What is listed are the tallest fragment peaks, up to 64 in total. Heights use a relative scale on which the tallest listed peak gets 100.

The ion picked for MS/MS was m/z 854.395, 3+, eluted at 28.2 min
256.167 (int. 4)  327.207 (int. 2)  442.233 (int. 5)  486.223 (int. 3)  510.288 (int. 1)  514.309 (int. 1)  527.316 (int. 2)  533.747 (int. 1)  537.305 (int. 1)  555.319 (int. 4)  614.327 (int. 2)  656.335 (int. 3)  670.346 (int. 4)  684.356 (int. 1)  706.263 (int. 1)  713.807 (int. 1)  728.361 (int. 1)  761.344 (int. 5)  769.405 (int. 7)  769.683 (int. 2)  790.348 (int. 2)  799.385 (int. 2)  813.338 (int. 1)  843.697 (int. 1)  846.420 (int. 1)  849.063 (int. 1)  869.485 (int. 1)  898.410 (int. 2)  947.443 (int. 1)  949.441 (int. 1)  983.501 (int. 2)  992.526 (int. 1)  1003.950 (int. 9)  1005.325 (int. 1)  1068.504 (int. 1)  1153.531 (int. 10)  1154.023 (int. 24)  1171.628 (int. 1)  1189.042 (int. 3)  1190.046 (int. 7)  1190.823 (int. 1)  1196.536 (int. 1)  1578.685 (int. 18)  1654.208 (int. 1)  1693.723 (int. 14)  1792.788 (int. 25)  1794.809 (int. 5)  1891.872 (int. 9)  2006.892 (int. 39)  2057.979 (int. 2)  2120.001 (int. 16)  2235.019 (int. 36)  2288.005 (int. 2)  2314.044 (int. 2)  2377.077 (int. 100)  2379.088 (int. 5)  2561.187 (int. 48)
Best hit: AIAADIDVVDGPNDEGEM[Oxidation]FERPGK, probability 0.90
Modifications: oxidation on M18; Share of listed intensity explained: 86%; Bonds covered: 11 of 23; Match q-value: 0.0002; Measured neutral mass: 2560.163 Da
Assigned peaks:
- 256.167: b3
- 327.207: b4
- 442.233: b5
- 533.747: y9++
- 537.305: b6-H2O
- 555.319: b6
- 670.346: b7
- 761.344: y13++
- 769.405: b8
- 983.501: b10
- 1003.950: y18++
- 1153.531: y21++
- 1154.023: y21++ isotope
- 1189.042: y22++
- 1578.685: y14
- 1693.723: y15
- 1792.788: y16
- 1891.872: y17
- 2006.892: y18
- 2120.001: y19
- 2235.019: y20
- 2288.005: y21-H2O
- 2377.077: y22
- 2561.187: precursor

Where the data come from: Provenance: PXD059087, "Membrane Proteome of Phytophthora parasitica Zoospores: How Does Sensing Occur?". Biological source: Phytophthora nicotianae. Sample conditions: material: zoospore flagella membrane fraction; time: zoospore stage; medium: V8 liquid medium, then 2% water agar for 7 days, zoospores released in water; extract: membrane-enriched (Mem-PER), SDS-PAGE gel band in-gel tryptic digest. The peptides come from proteins digested with trypsin. Measured on timsTOF Pro.